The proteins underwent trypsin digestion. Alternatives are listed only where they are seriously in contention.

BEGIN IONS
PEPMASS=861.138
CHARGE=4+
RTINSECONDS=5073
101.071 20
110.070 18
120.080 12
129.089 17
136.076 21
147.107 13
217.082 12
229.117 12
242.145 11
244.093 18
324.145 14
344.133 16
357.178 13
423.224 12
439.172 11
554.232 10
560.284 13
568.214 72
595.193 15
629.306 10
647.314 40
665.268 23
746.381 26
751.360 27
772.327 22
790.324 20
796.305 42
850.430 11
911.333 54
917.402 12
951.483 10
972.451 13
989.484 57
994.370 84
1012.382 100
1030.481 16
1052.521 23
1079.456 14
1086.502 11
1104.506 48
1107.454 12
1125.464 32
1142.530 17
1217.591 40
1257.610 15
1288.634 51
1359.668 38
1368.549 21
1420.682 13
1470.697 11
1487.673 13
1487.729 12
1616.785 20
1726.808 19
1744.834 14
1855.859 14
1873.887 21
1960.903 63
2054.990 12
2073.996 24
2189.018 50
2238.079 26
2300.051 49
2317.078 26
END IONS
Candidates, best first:
#1 HWDEPMDTLQDLSEQEQAALDGWVSHFEK: 99%
Mods: none
Formula: C151H217N39O52S
Monoisotopic mass: 3440.5255 Da
Matched intensity: 80%
Cleavages seen: 24 of 28
Marked peaks: Q immonium at 101.071 | H immonium at 110.070 | F immonium at 120.080 | int DT at 217.082 | int DL at 229.117 | int QD at 244.093 | b2 at 324.145 | int LQD at 357.178 | y3 at 423.224 | b3 at 439.172 | b9-H2O++ at 554.232 | y4 at 560.284 | b4 at 568.214 | y5-H2O at 629.306 | y5 at 647.314 | b5 at 665.268 | y6 at 746.381 | b6 at 796.305 | b7 at 911.333 | y8-NH3 at 972.451 | y8 at 989.484 | b8-H2O at 994.370 | b8 at 1012.382 | y9-H2O at 1086.502 | y9 at 1104.506 | b9-H2O at 1107.454 | b9 at 1125.464 | y10 at 1217.591 | y22-NH3++ at 1257.610 | y11 at 1288.634 | y12 at 1359.668 | b11 at 1368.549 | y13-NH3 at 1470.697 | y13 at 1487.729 | y14 at 1616.785 | y15-H2O at 1726.808 | y15 at 1744.834 | y16-H2O at 1855.859 | y16 at 1873.887 | y17 at 1960.903 | y18 at 2073.996 | y19 at 2189.018 | y20-NH3 at 2300.051 | y20 at 2317.078